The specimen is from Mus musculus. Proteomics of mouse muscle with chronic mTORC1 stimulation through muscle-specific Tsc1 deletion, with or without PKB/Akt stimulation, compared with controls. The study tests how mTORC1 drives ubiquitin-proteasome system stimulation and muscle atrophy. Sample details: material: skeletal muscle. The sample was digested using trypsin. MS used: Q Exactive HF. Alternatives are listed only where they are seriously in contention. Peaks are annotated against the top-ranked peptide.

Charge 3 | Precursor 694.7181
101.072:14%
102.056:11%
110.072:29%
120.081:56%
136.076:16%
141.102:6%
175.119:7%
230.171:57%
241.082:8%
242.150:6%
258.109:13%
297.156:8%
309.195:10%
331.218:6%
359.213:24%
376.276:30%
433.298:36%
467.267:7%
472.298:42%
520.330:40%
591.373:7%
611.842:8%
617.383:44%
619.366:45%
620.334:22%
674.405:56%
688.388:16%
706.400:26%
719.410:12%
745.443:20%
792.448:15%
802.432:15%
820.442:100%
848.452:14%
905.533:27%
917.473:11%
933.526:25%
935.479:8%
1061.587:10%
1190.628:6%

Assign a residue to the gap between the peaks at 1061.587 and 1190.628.
gap=129.041; residue=glutamate (E); residue mass=129.043

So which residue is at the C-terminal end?
Residue: lysine (K).

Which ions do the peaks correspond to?
376.276 y1; 433.298 y2; 520.330 y3; 617.383 y4; 309.195 y4 2+; 674.405 y5; 745.443 y6; 359.213 b1; 472.298 b2; 619.366 b3; 706.400 b4; 820.442 b5; 933.526 b6; 1061.587 b7; 1190.628 b8; 688.388 b4-H2O; 802.432 b5-H2O; 331.218 a1; 591.373 a3; 792.448 a5; 905.533 a6; 242.150 int. LQ; 258.109 int. QE; 101.072 imm. Q; 102.056 imm. E; 120.081 imm. F; 230.171 tag ion

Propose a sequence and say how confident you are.
[TMT6plex]-ELFSNLQEFAGPSGK[TMT6plex]
Probability correct: 0.99

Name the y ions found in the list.
y1, y2, y3, y4, y5 and y6.